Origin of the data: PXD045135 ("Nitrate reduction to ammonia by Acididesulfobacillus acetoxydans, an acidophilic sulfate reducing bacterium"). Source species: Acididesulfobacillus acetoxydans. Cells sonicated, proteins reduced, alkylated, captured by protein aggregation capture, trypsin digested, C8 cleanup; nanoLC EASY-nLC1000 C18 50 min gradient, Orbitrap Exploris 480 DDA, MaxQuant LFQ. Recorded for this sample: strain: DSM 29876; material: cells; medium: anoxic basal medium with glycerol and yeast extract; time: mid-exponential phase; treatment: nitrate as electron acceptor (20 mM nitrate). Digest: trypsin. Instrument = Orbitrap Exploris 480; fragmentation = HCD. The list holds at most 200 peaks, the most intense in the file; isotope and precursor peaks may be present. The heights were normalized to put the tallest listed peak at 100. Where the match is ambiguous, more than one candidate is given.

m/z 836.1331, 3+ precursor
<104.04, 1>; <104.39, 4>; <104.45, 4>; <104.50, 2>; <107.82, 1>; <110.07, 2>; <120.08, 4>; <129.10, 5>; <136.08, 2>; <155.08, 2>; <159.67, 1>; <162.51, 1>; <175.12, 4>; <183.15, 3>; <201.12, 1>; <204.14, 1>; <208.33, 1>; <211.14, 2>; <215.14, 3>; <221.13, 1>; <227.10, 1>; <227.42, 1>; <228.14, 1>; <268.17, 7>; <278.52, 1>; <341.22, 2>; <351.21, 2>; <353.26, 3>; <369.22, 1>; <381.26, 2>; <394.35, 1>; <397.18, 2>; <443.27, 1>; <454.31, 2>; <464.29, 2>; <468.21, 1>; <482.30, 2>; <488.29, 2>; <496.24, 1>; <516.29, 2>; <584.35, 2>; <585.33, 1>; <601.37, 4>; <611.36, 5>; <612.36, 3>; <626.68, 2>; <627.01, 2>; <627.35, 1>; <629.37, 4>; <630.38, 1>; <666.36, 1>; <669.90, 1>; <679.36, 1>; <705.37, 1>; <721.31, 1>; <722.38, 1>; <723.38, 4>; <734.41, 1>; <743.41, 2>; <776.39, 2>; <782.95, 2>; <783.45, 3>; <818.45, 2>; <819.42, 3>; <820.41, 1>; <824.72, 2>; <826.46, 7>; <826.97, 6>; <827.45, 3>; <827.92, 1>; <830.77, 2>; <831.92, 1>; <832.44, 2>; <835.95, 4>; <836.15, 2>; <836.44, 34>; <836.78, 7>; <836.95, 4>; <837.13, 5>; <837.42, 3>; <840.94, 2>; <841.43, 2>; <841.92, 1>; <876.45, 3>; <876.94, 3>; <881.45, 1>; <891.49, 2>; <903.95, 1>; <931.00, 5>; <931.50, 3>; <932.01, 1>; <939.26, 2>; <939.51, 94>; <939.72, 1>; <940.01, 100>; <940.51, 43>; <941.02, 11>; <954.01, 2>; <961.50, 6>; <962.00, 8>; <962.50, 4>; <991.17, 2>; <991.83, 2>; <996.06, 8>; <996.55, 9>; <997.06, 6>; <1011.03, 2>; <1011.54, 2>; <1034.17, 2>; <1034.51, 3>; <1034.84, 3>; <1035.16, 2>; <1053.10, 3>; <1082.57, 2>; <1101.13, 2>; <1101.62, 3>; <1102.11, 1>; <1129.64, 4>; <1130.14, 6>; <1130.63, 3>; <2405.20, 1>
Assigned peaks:
imm(F) 120.08
internal GP 155.08
y1 175.12
internal PL-CO 183.15
internal PL 211.14
a2 221.13
internal PE 227.10
internal NL 228.14
internal GPL 268.17
internal TGPL 369.22
a5 488.29
b5 516.29
a6 601.37
b6-H2O 611.36
b6-H2O isotope 612.36
b6 629.37
y11++ 669.90
y12++ 734.41
y13++ 782.95
y13++ isotope 783.45
y14++ 826.46
y14++ isotope 826.97
y16-NH3++ 931.00
y16-NH3++ isotope 931.50
y16-NH3++ 2nd isotope 932.01
y16++ 939.51
y16++ isotope 940.01
y16++ 2nd isotope 940.51
y16++ 3rd isotope 941.02
y17++ 996.06
y17++ isotope 996.55
y17++ 2nd isotope 997.06
y19++ 1101.13
y20++ 1129.64
y20++ isotope 1130.14
Likeliest peptide: FTGPLLPESPENLPAREELKLR (0.90)
Theoretical neutral mass: 2505.3591 Da; Share of listed intensity explained: 61%; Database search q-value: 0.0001; Protein: Undecaprenyldiphospho-muramoylpentapeptide beta-N-acetylglucosaminyltransferase (DEACI_0885, A0A8S0VVY9); Taxon: Acididesulfobacillus acetoxydans